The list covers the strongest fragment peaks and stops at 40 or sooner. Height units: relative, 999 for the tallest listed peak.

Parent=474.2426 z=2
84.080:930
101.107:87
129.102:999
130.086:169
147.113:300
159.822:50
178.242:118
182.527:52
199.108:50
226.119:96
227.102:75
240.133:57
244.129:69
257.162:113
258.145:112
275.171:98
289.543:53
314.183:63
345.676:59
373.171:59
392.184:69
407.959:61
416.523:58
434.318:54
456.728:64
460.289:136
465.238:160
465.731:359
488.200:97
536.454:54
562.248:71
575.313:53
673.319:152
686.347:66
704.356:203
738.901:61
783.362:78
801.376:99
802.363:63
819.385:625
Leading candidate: KDEDGKQK
Probability correct: 99%
PTMs: none; Elemental formula: C38H66N12O16; Error: -1.4 ppm; Backbone bonds with an ion: 6 of 7; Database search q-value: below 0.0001
What each peak is:
84.080	K-NH3 immonium
101.107	a1
129.102	y1-H2O
130.086	y1-NH3
147.113	y1
226.119	b2-H2O
227.102	b2-NH3
244.129	b2
257.162	y2-H2O
258.145	y2-NH3
275.171	y2
314.183	int. GKQ
373.171	b3
392.184	b7-H2O^2
460.289	y4
465.238	prec-H2O^2
465.731	prec-NH3^2
488.200	b4
575.313	y5
673.319	b6
686.347	y6-H2O
704.356	y6
783.362	b7-H2O
801.376	b7
802.363	y7-NH3
819.385	y7

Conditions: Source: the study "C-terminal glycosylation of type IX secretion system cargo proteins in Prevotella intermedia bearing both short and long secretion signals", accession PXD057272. The sample material stems from Prevotella intermedia ATCC 25611 = DSM 20706. Conditions of this sample: strain: ATCC 25611; medium: brain-heart infusion and tryptic soy broth with hemin, vitamin K and cysteine; time: 24 h growth. Peptides were generated by digestion with trypsin. Instrument = Orbitrap Fusion Lumos.